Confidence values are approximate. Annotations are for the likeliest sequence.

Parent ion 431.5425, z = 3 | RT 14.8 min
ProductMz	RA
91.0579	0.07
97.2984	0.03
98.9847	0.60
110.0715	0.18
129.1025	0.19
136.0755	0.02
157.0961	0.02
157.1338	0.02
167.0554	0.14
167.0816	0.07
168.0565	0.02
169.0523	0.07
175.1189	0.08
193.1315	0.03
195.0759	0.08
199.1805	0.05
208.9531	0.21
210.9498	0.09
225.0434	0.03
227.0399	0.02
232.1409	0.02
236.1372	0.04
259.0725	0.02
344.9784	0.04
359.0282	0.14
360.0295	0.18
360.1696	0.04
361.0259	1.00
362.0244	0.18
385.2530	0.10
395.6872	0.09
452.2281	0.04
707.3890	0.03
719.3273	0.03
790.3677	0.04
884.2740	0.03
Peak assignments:
m/z 395.6872: y7^2
m/z 175.1189: y1
m/z 790.3677: y7
m/z 360.1696: y6^2
m/z 452.2281: y8^2
m/z 236.1372: y4-H2O^2
m/z 719.3273: y6
m/z 259.0725: b2-H2O
m/z 232.1409: y2
Suggested sequence: EM[Oxidation]ILADDEKGR, probability 0.90
Monoisotopic mass: 1291.6078 Da; Mass error: -1.7 ppm; Protein match: Pyruvate, phosphate dikinase (CCNA_01538, A0A0H3C7L8); Protein's organism: Caulobacter vibrioides; Neutral mass: 1291.606 Da

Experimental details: Sample origin: Caulobacter vibrioides. Experimental condition: strain: NA1000 derivative; material: cells; extract: anti-FLAG co-immunoprecipitation after formaldehyde crosslinking. Cleaved with trypsin. How were the spectra acquired? On Q Exactive Plus, using HCD.